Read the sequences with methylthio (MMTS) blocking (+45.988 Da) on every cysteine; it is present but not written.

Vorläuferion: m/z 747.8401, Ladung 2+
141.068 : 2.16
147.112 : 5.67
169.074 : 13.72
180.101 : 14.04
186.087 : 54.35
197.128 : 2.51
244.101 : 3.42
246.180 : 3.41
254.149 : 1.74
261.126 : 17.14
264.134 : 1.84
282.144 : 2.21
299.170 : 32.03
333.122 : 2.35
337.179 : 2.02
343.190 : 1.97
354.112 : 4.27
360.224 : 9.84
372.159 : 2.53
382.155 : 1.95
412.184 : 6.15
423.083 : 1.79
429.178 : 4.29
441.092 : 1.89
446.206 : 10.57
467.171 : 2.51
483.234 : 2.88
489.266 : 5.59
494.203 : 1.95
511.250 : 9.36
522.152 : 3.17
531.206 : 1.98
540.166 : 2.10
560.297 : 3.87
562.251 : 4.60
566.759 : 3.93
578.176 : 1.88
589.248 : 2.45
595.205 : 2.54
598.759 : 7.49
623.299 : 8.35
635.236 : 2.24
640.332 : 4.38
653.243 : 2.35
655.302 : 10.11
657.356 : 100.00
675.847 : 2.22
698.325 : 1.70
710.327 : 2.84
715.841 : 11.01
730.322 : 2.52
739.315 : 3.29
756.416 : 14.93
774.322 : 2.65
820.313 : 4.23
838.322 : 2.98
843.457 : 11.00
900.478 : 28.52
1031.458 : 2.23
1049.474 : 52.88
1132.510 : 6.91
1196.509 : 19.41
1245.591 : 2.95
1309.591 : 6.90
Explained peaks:
- y1, 147.112
- b2, 186.087
- VP internal, 197.128
- y2, 246.180
- LM[Oxidation] internal, 261.126
- b3-NH3, 282.144
- b3, 299.170
- y3, 360.224
- PAEN internal, 412.184
- b4-NH3, 429.178
- M[Oxidation]CGS internal, 441.092
- b4, 446.206
- y4, 489.266
- PAENV internal, 511.250
- b5-CH4SO, 531.206
- y5, 560.297
- y11-CH4SO++, 566.759
- b5-NH3, 578.176
- b5, 595.205
- y11++, 598.759
- y12-CH4SO++, 623.299
- y6-NH3, 640.332
- y12++, 655.302
- y6, 657.356
- y13-H2O++, 710.327
- precursor-CH4SO++, 715.841
- y7, 756.416
- b8-CH4SO, 774.322
- b8-H2O, 820.313
- b8, 838.322
- y8, 843.457
- y9, 900.478
- y10-H2O, 1031.458
- y10, 1049.474
- y11-CH4SO, 1132.510
- y11, 1196.509
- y12-CH4SO, 1245.591
- y12, 1309.591
Best hit: GQLM[Oxidation]CGSVPAENVK - 99%
Monoisotopic mass: 1493.6677 Da; Error: -1.3 ppm; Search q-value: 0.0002; Taxon: Heligmosomoides polygyrus; Measured neutral mass: 1493.666 Da

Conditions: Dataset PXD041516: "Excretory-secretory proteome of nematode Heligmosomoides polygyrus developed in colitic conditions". The sample originates from Heligmosomoides polygyrus bakeri. L4 larvae collected 6 days post infection, cultured in vitro by sex; excretory-secretory proteins trypsin digested; LC-MS/MS on LTQ Orbitrap Elite (HCD); Mascot search against NCBInr Nematoda. Sample details: material: excretory-secretory products; time: L4 stage (6 days post infection). Digest: trypsin. Spectra from LTQ Orbitrap Elite.